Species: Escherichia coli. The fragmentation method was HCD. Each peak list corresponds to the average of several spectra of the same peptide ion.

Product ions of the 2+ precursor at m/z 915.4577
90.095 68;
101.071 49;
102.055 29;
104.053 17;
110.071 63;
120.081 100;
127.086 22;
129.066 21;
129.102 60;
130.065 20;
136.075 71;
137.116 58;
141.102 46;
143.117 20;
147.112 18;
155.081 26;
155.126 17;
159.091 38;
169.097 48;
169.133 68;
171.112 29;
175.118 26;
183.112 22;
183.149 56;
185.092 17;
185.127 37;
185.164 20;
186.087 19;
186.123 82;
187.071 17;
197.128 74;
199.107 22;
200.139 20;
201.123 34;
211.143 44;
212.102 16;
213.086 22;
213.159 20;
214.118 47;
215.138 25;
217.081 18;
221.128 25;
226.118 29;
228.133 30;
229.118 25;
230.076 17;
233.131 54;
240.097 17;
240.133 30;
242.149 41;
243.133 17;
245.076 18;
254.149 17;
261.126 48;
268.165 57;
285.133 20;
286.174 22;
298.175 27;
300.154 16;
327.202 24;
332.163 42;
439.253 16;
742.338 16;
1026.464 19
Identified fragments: imm(Q) 101.071, imm(E) 102.055, imm(M) 104.053, imm(Y) 136.075, y_1-H2O 137.116, y_1 155.126, b_2-CH4SO 197.128, a_2 233.131, b_2 261.126, b_3-CH4SO 268.165, b_3 332.163
Proposed peptide: M[Oxidation]IAPILDEIADEYQGK[Label:13C(6)15N(2)] (prob. 0.60); else other (prob. 0.40)